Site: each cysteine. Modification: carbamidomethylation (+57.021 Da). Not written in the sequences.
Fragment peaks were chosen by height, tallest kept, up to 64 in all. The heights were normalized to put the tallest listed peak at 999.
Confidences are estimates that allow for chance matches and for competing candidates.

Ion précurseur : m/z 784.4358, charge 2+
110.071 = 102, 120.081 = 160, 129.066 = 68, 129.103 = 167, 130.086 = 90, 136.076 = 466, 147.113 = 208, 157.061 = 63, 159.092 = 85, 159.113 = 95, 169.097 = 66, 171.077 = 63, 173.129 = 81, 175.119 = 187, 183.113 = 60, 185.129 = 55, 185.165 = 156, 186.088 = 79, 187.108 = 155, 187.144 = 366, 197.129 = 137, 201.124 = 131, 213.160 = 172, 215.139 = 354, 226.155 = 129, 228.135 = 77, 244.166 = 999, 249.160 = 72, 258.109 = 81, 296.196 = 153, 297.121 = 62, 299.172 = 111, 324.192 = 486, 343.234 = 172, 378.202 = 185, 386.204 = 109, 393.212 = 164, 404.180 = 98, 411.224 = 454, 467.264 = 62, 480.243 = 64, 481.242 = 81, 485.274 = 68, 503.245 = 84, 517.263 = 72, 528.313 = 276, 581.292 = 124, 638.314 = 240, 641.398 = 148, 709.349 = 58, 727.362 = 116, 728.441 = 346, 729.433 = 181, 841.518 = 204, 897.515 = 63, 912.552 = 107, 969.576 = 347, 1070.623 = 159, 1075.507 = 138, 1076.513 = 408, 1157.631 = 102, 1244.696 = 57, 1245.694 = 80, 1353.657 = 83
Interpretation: [Gln->pyro-Glu]-QIVSSTGALSLGQVPK, highly likely, 90%
Mods: cyclisation to pyroglutamate on the N-terminus
Error: -3.0 ppm
Cleavages seen: 11 of 15
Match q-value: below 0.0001
Assigned peaks: {"y1 +K": 147.113, "y2 +P": 244.166, "y3 +V": 343.234, "y5 +GQ": 528.313, "y6 +L": 641.398, "y8 +LS": 841.518, "y9 +A": 912.552, "y10 +G": 969.576, "y11 +T": 1070.623, "y13 +SS": 1244.696, "b3 +[Gln->pyro-Glu]-QIV": 324.192, "b4 +S": 411.224, "b8": 727.362, "y1-H2O": 129.103, "y1-NH3": 130.086, "y2-H2O": 226.155, "b4-H2O": 393.212, "b5-H2O": 480.243, "b6-H2O": 581.292, "b7-H2O": 638.314, "b8-H2O": 709.349, "a2": 197.129, "a3": 296.196, "internal GA": 129.066, "internal VS-CO": 159.113, "internal VS-H2O": 169.097, "internal LS-CO": 173.129, "internal LS-H2O": 183.113, "internal AL": 185.129, "internal IV-CO": 185.165, "internal GQ": 186.088, "internal VS": 187.108, "internal LS": 201.124, "internal IV": 213.160, "internal QV": 228.135, "internal LGQ": 299.172, "internal SLGQ": 386.204, "y13 13C": 1245.694}

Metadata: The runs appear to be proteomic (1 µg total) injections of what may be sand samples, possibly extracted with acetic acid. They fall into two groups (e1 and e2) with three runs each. Digestion: trypsin. The data were collected using HCD fragmentation.